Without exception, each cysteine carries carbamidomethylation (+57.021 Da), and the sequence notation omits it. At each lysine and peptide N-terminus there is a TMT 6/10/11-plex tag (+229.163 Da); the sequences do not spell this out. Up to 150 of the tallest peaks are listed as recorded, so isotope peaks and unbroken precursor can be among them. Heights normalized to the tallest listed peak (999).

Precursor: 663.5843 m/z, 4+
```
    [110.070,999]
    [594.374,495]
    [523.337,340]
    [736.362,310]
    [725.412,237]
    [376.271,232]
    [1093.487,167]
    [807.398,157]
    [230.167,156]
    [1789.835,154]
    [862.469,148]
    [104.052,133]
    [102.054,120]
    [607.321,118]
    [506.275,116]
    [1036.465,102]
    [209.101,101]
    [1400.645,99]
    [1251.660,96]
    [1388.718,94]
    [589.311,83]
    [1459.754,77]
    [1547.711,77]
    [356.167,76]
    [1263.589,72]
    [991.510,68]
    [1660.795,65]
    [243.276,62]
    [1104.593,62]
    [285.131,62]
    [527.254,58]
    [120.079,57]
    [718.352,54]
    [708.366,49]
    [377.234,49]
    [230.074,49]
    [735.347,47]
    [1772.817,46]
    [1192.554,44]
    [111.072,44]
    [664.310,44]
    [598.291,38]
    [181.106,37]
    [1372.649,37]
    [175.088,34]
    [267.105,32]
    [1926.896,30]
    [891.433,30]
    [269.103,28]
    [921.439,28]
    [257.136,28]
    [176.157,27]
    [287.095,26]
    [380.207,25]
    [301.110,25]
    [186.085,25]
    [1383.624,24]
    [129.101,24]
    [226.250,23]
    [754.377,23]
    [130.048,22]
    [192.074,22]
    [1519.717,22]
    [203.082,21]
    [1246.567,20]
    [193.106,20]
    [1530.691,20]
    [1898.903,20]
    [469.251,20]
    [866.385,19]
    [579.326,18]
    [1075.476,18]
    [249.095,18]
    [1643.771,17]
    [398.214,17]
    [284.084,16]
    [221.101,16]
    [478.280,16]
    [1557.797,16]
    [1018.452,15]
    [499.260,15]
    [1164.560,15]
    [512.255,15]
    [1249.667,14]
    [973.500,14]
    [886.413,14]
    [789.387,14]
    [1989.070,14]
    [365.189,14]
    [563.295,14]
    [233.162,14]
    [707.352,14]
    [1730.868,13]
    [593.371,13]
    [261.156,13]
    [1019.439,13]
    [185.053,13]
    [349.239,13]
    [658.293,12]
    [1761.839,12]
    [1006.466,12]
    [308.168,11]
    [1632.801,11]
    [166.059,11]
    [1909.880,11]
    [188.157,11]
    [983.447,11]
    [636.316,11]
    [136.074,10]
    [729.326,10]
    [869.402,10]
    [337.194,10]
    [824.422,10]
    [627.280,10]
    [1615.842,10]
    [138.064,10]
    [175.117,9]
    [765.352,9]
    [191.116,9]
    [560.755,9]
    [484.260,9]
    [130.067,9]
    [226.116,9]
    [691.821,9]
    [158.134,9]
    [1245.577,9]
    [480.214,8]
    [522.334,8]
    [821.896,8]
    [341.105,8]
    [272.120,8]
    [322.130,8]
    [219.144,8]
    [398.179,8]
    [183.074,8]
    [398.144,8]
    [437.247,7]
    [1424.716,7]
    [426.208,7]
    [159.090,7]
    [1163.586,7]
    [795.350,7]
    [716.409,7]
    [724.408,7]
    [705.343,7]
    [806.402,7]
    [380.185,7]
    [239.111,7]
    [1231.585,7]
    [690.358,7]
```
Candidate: FETEANN[Deamidated]GVAHFLEHMAFK, 99%
Mods: deamidation on N7; Chemical formula: C115[13C]8H181N27[15N]2O34S; Error: -6.6 ppm; Share of listed intensity explained: 87%; Species: Nematostella vectensis; Observed mass: 2650.308 Da
Marked peaks:
102.054  E immonium
104.052  M immonium
110.070  H immonium
111.072  H immonium 13C
120.079  F immonium
175.088  internal MA-CO
181.106  internal AH-CO
186.085  internal AN
203.082  internal MA
209.101  internal AH
230.074  internal NN[Deamidated]
230.167  intact tag
233.162  internal FL-CO
239.111  internal EH-CO
249.095  internal EH-H2O
257.136  internal HF-CO
261.156  internal FL
267.105  internal EH
269.103  internal HM
272.120  internal N[Deamidated]GV
285.131  internal HF
287.095  internal NN[Deamidated]G
301.110  internal ANN[Deamidated]
308.168  internal VAH
349.239  a1+
356.167  internal AHF
365.189  internal GVAH
376.271  y1+
377.234  b1+
380.185  internal LEH
398.144  internal EHM
398.214  internal HFL
469.251  internal AHFL
478.280  a2+
506.275  b2+
523.337  y2+
527.254  internal HFLE
579.326  a3+
589.311  b3-H2O+
594.374  y3+
607.321  b3+
691.821  b11-H2O++
708.366  a4+
718.352  b4-H2O+
725.412  y4+
736.362  b4+
765.352  b12-H2O++
789.387  b5-H2O+
807.398  b5+
821.896  b13-H2O++
862.469  y5+
886.413  b14-H2O++
921.439  b6+
973.500  y6-H2O+
991.510  y6+
1018.452  b7-H2O+
1019.439  b7-NH3+
1036.465  b7+
1075.476  b8-H2O+
1093.487  b8+
1104.593  y7+
1164.560  a9+
1192.554  b9+
1245.577  b10-H2O+
1246.567  b10-NH3+
1251.660  y8+
1263.589  b10+
1372.649  a11+
1383.624  b11-NH3+
1388.718  y9+
1400.645  b11+
1459.754  y10+
1519.717  a12+
1530.691  b12-NH3+
1547.711  b12+
1615.842  y12+
1632.801  a13+
1643.771  b13-NH3+
1660.795  b13+
1730.868  y13+
1761.839  a14+
1772.817  b14-NH3+
1789.835  b14+
1898.903  y15-NH3+
1909.880  b15-NH3+
1926.896  b15+

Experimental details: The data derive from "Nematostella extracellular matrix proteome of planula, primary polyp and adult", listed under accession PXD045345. Sampled organism(s): Nematostella vectensis. Sample details: material: decellularized mesoglea (extracellular matrix). Proteins were proteolysed with trypsin. Mass spectrometer: Q Exactive.